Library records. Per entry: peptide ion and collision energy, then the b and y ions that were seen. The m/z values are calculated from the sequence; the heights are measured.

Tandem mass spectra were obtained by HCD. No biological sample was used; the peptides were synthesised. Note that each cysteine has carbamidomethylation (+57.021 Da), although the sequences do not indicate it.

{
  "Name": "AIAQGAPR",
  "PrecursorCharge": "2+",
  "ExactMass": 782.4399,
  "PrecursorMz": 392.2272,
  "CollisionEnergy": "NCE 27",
  "moz": [175.119, 185.128, 256.166, 264.648, 272.172, 300.167, 343.209, 400.230, 528.289, 599.326],
  "intensity": [2, 32, 4, 4, 6, 5, 2, 49, 25, 100],
  "ann": ["y1", "b2", "b3", "y5^2", "y2", "y6^2", "y3", "y4", "y5", "y6"]
}

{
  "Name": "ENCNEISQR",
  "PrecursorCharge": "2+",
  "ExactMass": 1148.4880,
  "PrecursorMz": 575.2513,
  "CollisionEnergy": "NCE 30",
  "moz": [175.119, 244.093, 303.178, 390.210, 404.123, 453.709, 503.294, 510.730, 632.336, 746.379, 906.410],
  "intensity": [18, 13, 11, 100, 8, 12, 50, 2, 30, 40, 35],
  "ann": ["y1", "b2", "y2", "y3", "b3", "y7^2", "y4", "y8^2", "y5", "y6", "y7"]
}

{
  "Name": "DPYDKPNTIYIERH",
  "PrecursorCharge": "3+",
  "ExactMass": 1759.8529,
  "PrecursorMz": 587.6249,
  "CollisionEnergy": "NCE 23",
  "moz": [156.077, 156.593, 213.087, 277.656, 312.178, 359.188, 376.150, 415.730, 441.220, 466.211, 491.177, 522.753, 554.305, 571.801, 604.285, 619.272, 635.849, 693.362, 717.368, 774.894, 803.399, 823.420, 931.416, 1044.500, 1207.563],
  "intensity": [12, 2, 12, 5, 5, 32, 7, 7, 17, 22, 7, 19, 34, 10, 10, 3, 10, 24, 100, 37, 14, 2, 24, 10, 2],
  "ann": ["y1", "y2^2", "b2", "y4^2", "y2", "y5^2", "b3", "y6^2", "y3", "b8^2", "b4", "b9^2", "y4", "y9^2", "b10^2", "b5", "y10^2", "y11^2", "y5", "y12^2", "b13^2", "y13^2", "b8", "b9", "b10"]
}

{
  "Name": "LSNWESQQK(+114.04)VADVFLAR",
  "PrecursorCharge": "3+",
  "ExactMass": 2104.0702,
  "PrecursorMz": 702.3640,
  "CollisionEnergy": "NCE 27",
  "moz": [175.119, 201.123, 246.156, 315.166, 359.240, 501.246, 506.309, 566.827, 605.377, 608.291, 630.288, 630.857, 657.826, 693.344, 694.886, 717.320, 720.404, 738.402, 750.857, 791.441, 800.392, 802.923, 845.379, 890.509, 895.963, 952.984, 973.437, 996.500, 1132.647, 1215.575, 1260.706, 1388.765, 1475.797],
  "intensity": [7, 15, 9, 12, 12, 7, 36, 14, 27, 10, 8, 8, 3, 3, 3, 2, 51, 23, 2, 100, 1, 18, 4, 47, 21, 16, 7, 20, 9, 2, 4, 1, 3],
  "ann": ["y1", "b2", "y2", "b3", "y3", "b4", "y4", "y9^2", "y5", "b9^2", "b5", "y10^2", "b10^2", "b11^2", "y11^2", "b6", "y6", "y12^2", "b12^2", "y7", "b13^2", "y13^2", "b7", "y8", "y14^2", "y15^2", "b8", "y16^2", "y9", "b9", "y10", "y11", "y12"]
}

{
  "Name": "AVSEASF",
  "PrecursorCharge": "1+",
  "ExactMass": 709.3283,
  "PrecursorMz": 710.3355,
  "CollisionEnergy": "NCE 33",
  "moz": [166.086, 171.113, 253.118, 258.145, 324.155, 387.187, 458.225, 545.257],
  "intensity": [49, 100, 89, 64, 43, 59, 26, 11],
  "ann": ["y1", "b2", "y2", "b3", "y3", "b4", "b5", "b6"]
}

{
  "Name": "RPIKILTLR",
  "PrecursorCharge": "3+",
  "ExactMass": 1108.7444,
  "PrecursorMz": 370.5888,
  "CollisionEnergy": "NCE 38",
  "moz": [175.119, 254.161, 288.203, 304.716, 367.245, 389.251, 477.329, 495.340, 502.335, 608.424, 615.419, 743.514, 856.598],
  "intensity": [59, 30, 17, 9, 39, 69, 11, 76, 100, 6, 29, 6, 2],
  "ann": ["y1", "b2", "y2", "b5^2", "b3", "y3", "y8^2", "b4", "y4", "b5", "y5", "y6", "y7"]
}

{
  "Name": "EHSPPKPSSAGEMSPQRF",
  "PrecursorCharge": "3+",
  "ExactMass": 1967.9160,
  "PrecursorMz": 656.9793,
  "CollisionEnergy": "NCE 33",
  "moz": [166.086, 267.109, 274.153, 317.669, 322.187, 354.141, 450.246, 509.751, 547.299, 602.783, 634.331, 647.298, 676.341, 711.346, 759.872, 765.371, 808.398, 851.914, 894.414, 951.435, 1022.472, 1109.504, 1196.536, 1204.559, 1293.589, 1421.684, 1518.737],
  "intensity": [15, 81, 12, 4, 2, 31, 4, 5, 45, 7, 43, 18, 3, 10, 12, 34, 100, 30, 12, 32, 11, 13, 11, 4, 39, 5, 7],
  "ann": ["y1", "b2", "y4^2", "y5^2", "y2", "b3", "y3", "b10^2", "y4", "b12^2", "y5", "y12^2", "b6", "y13^2", "y14^2", "y6", "y15^2", "y16^2", "y7", "y8", "y9", "y10", "y11", "b12", "y12", "y13", "y14"]
}

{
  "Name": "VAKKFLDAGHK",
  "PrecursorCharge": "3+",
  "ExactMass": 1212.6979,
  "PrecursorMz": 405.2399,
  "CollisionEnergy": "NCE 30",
  "moz": [147.113, 171.113, 206.619, 264.132, 284.172, 299.208, 341.193, 344.231, 401.745, 412.230, 437.263, 458.256, 522.303, 527.257, 557.822, 574.371, 640.341, 787.410, 915.505],
  "intensity": [44, 28, 11, 5, 15, 3, 16, 3, 5, 53, 7, 43, 50, 52, 100, 8, 34, 81, 52],
  "ann": ["y1", "b2", "y4^2", "y5^2", "y2", "b3", "y3", "b6^2", "b7^2", "y4", "b8^2", "y8^2", "y9^2", "y5", "y10^2", "b5", "y6", "y7", "y8"]
}